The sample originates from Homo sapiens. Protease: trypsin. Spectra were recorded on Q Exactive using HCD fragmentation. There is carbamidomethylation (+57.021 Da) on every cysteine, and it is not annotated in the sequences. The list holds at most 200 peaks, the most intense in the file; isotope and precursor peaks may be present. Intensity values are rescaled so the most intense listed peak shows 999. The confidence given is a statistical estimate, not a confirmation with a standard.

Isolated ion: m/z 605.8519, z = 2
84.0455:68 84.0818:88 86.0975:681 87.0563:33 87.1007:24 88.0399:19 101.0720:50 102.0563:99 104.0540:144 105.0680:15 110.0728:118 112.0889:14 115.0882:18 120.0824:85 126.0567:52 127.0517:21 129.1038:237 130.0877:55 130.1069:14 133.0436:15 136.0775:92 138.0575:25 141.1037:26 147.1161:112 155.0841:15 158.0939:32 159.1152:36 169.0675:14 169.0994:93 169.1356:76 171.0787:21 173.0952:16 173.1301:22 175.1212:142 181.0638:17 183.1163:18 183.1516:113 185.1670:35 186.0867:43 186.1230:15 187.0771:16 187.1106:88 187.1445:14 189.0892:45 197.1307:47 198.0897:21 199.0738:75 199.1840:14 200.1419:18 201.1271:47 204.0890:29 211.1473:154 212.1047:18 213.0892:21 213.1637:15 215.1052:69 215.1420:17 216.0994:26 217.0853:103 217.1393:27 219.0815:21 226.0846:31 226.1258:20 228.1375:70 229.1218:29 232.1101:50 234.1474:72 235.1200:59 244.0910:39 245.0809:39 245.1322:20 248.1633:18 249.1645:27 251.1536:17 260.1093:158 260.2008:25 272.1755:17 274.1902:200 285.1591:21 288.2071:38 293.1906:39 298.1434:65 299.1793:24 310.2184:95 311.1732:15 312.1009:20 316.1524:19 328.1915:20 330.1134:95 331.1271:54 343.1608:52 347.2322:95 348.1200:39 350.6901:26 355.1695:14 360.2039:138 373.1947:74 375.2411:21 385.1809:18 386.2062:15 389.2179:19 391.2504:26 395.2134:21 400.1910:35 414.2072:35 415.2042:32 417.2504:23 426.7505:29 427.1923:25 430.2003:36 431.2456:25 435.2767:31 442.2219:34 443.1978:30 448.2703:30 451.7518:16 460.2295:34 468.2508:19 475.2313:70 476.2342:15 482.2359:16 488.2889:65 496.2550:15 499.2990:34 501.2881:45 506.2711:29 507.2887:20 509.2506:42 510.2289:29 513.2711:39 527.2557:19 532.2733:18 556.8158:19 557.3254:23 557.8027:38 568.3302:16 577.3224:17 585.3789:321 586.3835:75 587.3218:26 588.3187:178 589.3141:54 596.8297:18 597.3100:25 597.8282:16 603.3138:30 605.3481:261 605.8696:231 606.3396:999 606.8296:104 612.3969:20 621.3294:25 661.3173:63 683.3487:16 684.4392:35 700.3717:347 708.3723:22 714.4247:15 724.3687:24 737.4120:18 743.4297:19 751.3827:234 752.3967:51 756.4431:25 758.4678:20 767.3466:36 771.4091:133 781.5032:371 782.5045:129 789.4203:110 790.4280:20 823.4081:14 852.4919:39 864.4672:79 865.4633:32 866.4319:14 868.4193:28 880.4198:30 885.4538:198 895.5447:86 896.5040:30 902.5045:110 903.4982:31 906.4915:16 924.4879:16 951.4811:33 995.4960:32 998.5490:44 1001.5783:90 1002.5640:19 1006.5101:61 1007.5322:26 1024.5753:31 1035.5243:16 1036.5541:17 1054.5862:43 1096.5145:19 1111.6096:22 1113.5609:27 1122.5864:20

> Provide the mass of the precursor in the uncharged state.
A neutral mass of 1209.689 Da follows from (m/z − 1.00728) × 2.

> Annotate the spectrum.
175.1212 (y1 +R), 274.1902 (y2 +V), 375.2411 (y3 +T), 585.3789 (y5 +PL), 293.1906 (y5^2+), 684.4392 (y6 +V), 781.5032 (y7 +P), 391.2504 (y7^2+), 895.5447 (y8 +N), 448.2703 (y8^2+), 1024.5753 (y9 +E), 1111.6096 (y10 +S), 187.1106 (b2 +VS), 316.1524 (b3 +E), 430.2003 (b4 +N), 527.2557 (b5 +P), 158.0939 (y1-17), 169.0994 (b2-18), 298.1434 (b3-18), 509.2506 (b5-18), 510.2289 (b5-17), 159.1152 (a2), 310.2184 (internal VPL), 311.1732 (internal NPV), 331.1271 (internal SEN), 84.0455 (imm(E-18)), 86.0975 (imm(L/I)), 87.0563 (imm(N)), 102.0563 (imm(E)), 112.0889 (imm(R-17)), 87.1007 (imm(L/I) 13C), 586.3835 (y5 13C), 782.5045 (y7 13C)

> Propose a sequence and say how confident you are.
VSENPVPLTVR
Assignment confidence: almost certain
Not ruled out: none in contention

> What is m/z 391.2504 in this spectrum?
Ion: y7^2+. m/z: 391.2504. Corresponds to the last 7 residues (PVPLTVR), charge 2+.

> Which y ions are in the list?
y1, y2, y3, y5, y6, y7, y8, y9 and y10.